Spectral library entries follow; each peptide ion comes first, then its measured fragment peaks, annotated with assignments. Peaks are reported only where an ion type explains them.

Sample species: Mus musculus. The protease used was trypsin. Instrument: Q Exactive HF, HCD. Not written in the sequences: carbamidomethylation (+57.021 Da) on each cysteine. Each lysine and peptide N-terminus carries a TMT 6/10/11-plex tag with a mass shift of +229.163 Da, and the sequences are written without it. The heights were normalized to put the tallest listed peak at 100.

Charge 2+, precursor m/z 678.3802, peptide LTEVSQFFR
(120.08, 59) F immonium
(158.09, 16) y1-NH3
(175.12, 46) y1
(198.09, 2) int SQ-H2O
(216.10, 13) int SQ
(230.17, 100) whole tag
(231.10, 12) int TE
(267.15, 8) int FF-CO
(276.13, 3) int QF
(295.14, 4) int FF
(305.16, 15) y2-NH3
(315.26, 18) a1
(322.19, 7) y2
(330.17, 5) int TEV
(343.25, 19) b1
(363.17, 5) int SQF
(416.31, 3) a2
(444.30, 11) b2
(452.23, 9) y3-NH3
(469.26, 5) y3
(545.35, 8) a3
(555.33, 3) b3-H2O
(573.34, 48) b3
(580.29, 3) y4-NH3
(644.42, 5) a4
(672.41, 27) b4
(684.35, 7) y5
(741.43, 10) b5-H2O
(759.44, 18) b5
(783.41, 12) y6
(859.51, 6) a6
(869.49, 7) b6-H2O
(887.50, 15) b6
(912.46, 5) y7
(1013.50, 17) y8
Confidence: confident